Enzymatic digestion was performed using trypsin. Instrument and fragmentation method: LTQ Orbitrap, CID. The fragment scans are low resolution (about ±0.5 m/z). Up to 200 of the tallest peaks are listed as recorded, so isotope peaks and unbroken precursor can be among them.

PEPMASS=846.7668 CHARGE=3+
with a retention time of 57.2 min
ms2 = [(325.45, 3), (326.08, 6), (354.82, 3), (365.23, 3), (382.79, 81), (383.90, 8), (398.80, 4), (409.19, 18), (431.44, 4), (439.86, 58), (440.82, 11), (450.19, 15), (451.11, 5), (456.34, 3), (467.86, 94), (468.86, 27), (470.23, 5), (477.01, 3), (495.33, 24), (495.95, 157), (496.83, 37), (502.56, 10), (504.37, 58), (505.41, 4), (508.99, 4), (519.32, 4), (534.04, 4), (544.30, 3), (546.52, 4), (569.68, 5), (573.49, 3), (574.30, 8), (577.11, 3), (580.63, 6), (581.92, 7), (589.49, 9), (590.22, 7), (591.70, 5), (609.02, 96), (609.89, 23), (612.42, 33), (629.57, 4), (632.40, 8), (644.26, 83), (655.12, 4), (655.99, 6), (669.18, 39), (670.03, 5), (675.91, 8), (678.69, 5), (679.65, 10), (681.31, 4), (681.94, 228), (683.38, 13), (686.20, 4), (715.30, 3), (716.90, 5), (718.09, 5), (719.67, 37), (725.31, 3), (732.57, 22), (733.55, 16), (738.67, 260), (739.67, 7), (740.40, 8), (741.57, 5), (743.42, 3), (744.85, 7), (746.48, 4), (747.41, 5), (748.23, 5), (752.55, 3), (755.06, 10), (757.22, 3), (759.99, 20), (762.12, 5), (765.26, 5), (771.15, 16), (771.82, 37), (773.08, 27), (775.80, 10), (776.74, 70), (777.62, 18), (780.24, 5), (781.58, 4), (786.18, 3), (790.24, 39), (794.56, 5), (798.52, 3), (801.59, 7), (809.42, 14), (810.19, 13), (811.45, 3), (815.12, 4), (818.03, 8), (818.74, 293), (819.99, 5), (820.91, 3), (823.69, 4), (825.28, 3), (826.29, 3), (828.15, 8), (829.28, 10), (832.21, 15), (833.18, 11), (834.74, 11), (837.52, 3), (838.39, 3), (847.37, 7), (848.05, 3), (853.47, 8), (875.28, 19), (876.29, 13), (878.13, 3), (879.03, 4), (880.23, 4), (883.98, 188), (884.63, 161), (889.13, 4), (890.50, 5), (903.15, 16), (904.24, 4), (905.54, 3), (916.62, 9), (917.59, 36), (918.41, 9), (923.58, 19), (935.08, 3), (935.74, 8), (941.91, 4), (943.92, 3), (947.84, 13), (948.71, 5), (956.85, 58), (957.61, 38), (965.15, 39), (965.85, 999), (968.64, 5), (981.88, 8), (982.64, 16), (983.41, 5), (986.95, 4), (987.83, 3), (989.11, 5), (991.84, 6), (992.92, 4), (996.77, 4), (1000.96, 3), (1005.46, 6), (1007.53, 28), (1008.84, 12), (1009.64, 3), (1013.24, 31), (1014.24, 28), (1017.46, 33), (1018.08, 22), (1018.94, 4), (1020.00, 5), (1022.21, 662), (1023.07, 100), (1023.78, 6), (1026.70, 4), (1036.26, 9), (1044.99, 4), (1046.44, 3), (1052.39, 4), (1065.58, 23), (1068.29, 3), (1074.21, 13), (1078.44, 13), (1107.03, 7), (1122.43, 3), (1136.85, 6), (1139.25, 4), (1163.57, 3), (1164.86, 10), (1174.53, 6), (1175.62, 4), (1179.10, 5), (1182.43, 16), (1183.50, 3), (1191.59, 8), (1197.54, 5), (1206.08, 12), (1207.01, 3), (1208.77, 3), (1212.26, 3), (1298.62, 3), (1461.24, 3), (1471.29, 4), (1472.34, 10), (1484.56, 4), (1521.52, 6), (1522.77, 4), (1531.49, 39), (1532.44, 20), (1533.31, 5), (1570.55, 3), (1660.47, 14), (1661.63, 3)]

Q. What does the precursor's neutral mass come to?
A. 2537.279 Da, the result of (m/z minus 1.00728) times 3.

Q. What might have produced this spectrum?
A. (pyro)-QVDGIIYMGNKITDELRAEFSR (0.99)

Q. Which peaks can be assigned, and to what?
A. y5 (609.02), y11 2+ (669.18), y13 2+ (790.24), y14 2+ (818.74), y15 2+ (883.98), y17 2+ (1022.21), y20 3+ (776.74), b5 (495.95), b14 (1531.49), b19 2+ (1065.58), b4 or y6 2+ (382.79), y16 3+ or b17 3+ (644.26), y16 2+ or b17 2+ (965.85), b5 isotope (496.83), y5 isotope (609.89), b14 isotope (1532.44)

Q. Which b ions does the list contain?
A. b5, b14 and b19.

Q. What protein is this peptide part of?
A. Catabolite control protein A (C8U37_109115, A0A2T5IKK2), residues 119 to 140.